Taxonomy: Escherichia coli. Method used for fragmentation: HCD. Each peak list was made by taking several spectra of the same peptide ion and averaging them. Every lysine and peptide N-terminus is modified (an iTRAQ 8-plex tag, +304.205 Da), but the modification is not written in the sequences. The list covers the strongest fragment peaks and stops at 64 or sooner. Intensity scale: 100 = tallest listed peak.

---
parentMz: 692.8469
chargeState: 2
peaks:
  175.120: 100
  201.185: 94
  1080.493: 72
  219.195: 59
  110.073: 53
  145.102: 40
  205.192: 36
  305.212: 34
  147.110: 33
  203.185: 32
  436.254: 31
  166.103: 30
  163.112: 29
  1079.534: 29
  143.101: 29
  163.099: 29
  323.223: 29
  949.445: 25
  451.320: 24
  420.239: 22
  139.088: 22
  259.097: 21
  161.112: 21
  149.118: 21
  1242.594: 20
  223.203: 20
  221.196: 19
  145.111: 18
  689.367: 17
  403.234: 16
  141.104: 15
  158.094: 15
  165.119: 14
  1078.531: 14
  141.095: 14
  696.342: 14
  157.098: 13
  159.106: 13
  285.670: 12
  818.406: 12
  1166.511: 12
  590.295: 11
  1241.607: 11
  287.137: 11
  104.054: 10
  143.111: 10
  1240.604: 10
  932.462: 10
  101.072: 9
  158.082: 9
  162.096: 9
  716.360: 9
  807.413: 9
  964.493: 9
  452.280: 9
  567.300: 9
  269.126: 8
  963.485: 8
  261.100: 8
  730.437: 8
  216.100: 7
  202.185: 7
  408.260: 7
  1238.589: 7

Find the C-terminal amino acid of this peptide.
Arginine [R].

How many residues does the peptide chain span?
Peptide length = 10 residues.

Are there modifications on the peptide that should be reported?
None to report.

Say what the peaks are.
y_1 at 175.120; y_6 at 590.295; y_7 at 689.367; y_8 at 818.406; y_9 at 949.445; b_1 at 436.254; b_2 at 567.300; b_3 at 696.342; y_1-NH3 at 158.094; y_2-NH3 at 287.137; a_1 at 408.260; Imm-M at 104.054; intact tag at 305.212

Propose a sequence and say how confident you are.
MMEVSGAAER, high

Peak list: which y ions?
y1, y6, y7, y8 and y9.

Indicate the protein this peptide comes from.
D-serine transporter DsdX (dsdX, P08555), residues 79 to 88.

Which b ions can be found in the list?
b1, b2 and b3.